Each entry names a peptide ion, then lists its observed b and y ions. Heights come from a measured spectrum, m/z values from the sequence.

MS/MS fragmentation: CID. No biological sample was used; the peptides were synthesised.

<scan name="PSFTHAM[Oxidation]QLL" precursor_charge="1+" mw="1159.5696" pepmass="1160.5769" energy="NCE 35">
<mz_array>570.267 591.317 641.304 728.376 788.340 829.424 916.398 976.492 1029.482 1063.524</mz_array>
<intensity_array>10 1 19 12 10 10 35 8 100 3</intensity_array>
<assignment>"b5" "y5" "b6" "y6" "b7" "y7" "b8" "y8" "b9" "y9"</assignment>
</scan>

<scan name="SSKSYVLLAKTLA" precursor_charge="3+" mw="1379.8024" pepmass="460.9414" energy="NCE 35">
<mz_array>277.134 303.166 304.187 308.705 326.669 365.247 383.211 390.198 414.781 432.282 439.753 475.271 503.319 539.319 553.262 589.843 603.876 616.403 646.385 647.392 652.330 729.487 765.414</mz_array>
<intensity_array>1 12 6 44 8 36 63 9 6 25 63 8 100 5 4 14 3 72 77 15 48 9 33</intensity_array>
<assignment>"b5++" "b3" "y3" "y6++" "b6++" "y7++" "b7++" "b4" "y8++" "y4" "b8++" "b9++" "y5" "b10++" "b5" "b11++" "y11++" "y6" "b12++" "y12++" "b6" "y7" "b7"</assignment>
</scan>

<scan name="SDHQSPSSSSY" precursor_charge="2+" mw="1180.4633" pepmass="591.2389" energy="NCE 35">
<mz_array>182.081 269.113 340.125 356.145 370.154 413.670 443.177 457.186 468.184 490.209 500.702 530.209 555.216 627.262 652.269 714.294 739.301 826.333 842.353 913.365 1000.397</mz_array>
<intensity_array>15 28 2 15 1 9 7 4 20 2 100 9 59 36 6 8 18 25 11 26 21</intensity_array>
<assignment>"y1" "y2" "b3" "y3" "b7++" "b8++" "y4" "b9++" "b4" "y9++" "b10++" "y5" "b5" "y6" "b6" "y7" "b7" "b8" "y8" "b9" "b10"</assignment>
</scan>

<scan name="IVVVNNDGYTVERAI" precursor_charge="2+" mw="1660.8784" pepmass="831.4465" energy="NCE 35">
<mz_array>312.228 359.240 411.297 426.235 488.283 512.259 525.340 569.280 587.351 626.302 639.382 675.836 688.399 725.370 730.381 754.409 765.899 774.904 811.431 851.462 908.484 974.494 1023.511 1075.542 1137.553 1174.610 1251.596 1303.653 1350.665 1449.733</mz_array>
<intensity_array>21 15 12 6 57 4 15 6 29 20 14 58 51 100 39 14 50 35 7 16 40 13 44 7 45 26 71 8 30 16</intensity_array>
<assignment>"b3" "y3" "b4" "y7++" "y4" "y9++" "b5" "y10++" "y5" "y11++" "b6" "y12++" "y6" "y13++" "b13++" "b7" "b14++" "y14++" "b8" "y7" "y8" "b9" "y9" "b10" "y10" "b11" "y11" "b12" "y12" "y13"</assignment>
</scan>

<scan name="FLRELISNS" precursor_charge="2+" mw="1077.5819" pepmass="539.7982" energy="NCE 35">
<mz_array>220.093 261.160 307.125 409.722 417.261 420.209 430.255 466.264 487.277 659.388 662.336 772.472 818.437 859.504 973.547</mz_array>
<intensity_array>10 3 25 3 6 15 9 3 46 22 4 100 10 24 1</intensity_array>
<assignment>"y2" "b2" "y3" "y7++" "b3" "y4" "b7++" "y8++" "b8++" "b5" "y6" "b6" "y7" "b7" "b8"</assignment>
</scan>

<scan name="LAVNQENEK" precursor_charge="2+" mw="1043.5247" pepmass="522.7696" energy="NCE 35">
<mz_array>185.128 276.155 284.197 381.175 390.198 398.240 430.709 466.228 647.299 655.341 761.342 769.384 860.411 898.427 931.448</mz_array>
<intensity_array>38 4 17 6 18 10 100 12 28 5 95 2 84 7 11</intensity_array>
<assignment>"b2" "y2" "b3" "y6++" "y3" "b4" "y7++" "y8++" "y5" "b6" "y6" "b7" "y7" "b8" "y8"</assignment>
</scan>

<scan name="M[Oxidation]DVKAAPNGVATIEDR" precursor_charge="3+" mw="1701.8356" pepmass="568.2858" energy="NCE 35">
<mz_array>175.119 263.070 266.640 290.146 316.657 317.164 352.682 362.138 365.184 402.217 419.188 422.205 430.727 450.716 487.749 490.233 532.273 535.769 536.275 561.270 607.312 632.307 633.320 642.834 671.360 704.357 707.356 720.894 729.360 764.869 778.407 803.426 843.403 860.447 900.424 999.493 1071.543</mz_array>
<intensity_array>3 3 1 6 1 6 12 4 4 5 34 8 7 29 5 5 51 22 51 39 2 35 79 12 2 100 5 4 10 13 9 9 3 10 6 2 3</intensity_array>
<assignment>"y1" "b2" "y4++" "y2" "b6++" "y5++" "y6++" "b3" "b7++" "y7++" "y3" "b8++" "y8++" "b9++" "y9++" "b4" "y4" "b11++" "y10++" "b5" "y12++" "b6" "y5" "b13++" "y13++" "y6" "b14++" "y14++" "b7" "b15++" "y15++" "y7" "b8" "y8" "b9" "b10" "y10"</assignment>
</scan>